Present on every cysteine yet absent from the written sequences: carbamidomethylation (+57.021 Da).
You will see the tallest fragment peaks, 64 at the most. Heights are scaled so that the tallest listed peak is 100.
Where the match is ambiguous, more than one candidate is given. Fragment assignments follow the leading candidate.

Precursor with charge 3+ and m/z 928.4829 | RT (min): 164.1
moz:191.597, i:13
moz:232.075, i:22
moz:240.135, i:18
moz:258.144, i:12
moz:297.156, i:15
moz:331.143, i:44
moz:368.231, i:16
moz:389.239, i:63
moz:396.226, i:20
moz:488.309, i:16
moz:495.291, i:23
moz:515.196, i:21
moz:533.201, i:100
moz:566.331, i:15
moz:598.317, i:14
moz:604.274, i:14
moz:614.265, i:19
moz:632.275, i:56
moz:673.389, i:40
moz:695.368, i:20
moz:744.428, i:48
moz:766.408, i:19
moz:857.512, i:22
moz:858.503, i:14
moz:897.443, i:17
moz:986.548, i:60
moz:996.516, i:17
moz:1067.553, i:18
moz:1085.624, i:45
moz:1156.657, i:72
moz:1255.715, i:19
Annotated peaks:
533.20 b5
1156.66 y11
389.24 y3
986.55 y9
632.28 b6
744.43 y7
1085.62 y10
331.14 internal-VCA
673.39 y6
495.29 internal-PAAGVV
232.08 internal-CA
857.51 y8
515.20 b5-H2O
396.23 internal-PAAGV
614.27 b6-H2O
1255.72 y12
240.14 internal-PAA
488.31 y4
297.16 internal-PAAG
604.27 a6
258.14 y2-H2O
Leading candidate: SDVCAVPAAGVVAEAMVAVELANAVLEK [0.90]
Mods: only the fixed ones
Calculated monoisotopic mass: 2782.4245 Da
Precursor error: +0.9 ppm
Protein match: Chorismate synthase (aroC, A0ACD4BB37)
Protein positions: 341-368
Order taken from the database: S1-A5, P7-M16, N23-A24, L26-K28

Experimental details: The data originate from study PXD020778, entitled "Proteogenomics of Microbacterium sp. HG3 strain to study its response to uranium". Sample species: Microbacterium sp. The sample: strain: HG3. Proteolysis was carried out with trypsin. Acquisition was done on Q Exactive HF.